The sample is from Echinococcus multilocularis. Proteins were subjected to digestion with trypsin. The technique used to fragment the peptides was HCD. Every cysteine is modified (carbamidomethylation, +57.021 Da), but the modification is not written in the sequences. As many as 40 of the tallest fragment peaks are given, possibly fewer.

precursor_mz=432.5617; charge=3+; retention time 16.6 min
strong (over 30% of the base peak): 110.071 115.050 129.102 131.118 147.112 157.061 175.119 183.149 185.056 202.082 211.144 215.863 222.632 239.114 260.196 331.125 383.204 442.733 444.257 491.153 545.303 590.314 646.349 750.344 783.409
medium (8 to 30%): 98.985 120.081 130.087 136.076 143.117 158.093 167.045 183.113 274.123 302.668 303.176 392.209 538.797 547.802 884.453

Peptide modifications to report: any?
No, nothing to report.

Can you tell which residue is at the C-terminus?
The residue is arginine (R).

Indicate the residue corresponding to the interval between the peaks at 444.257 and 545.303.
The distance between the peaks is 101.046, which fits the residue mass of threonine (T), 101.048.

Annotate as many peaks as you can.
{"175.119": "y1", "444.257": "y4", "222.632": "y4++", "545.303": "y5", "646.349": "y6", "783.409": "y7", "392.209": "y7++", "884.453": "y8", "442.733": "y8++", "547.802": "y10++", "202.082": "b2", "158.093": "y1-NH3", "383.204": "y7-H2O++", "538.797": "y10-H2O++", "185.056": "b2-NH3", "183.149": "int(PL-CO)", "211.144": "int(PL)", "239.114": "int(TH)", "110.071": "imm. H"}

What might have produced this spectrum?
{"SNPLTHTTPATR": "very strong"}

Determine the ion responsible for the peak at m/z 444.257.
m/z 444.257 is y4: the last 4 residues (PATR), charge 1+.

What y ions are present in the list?
y1, y4, y5, y6, y7, y8 and y10.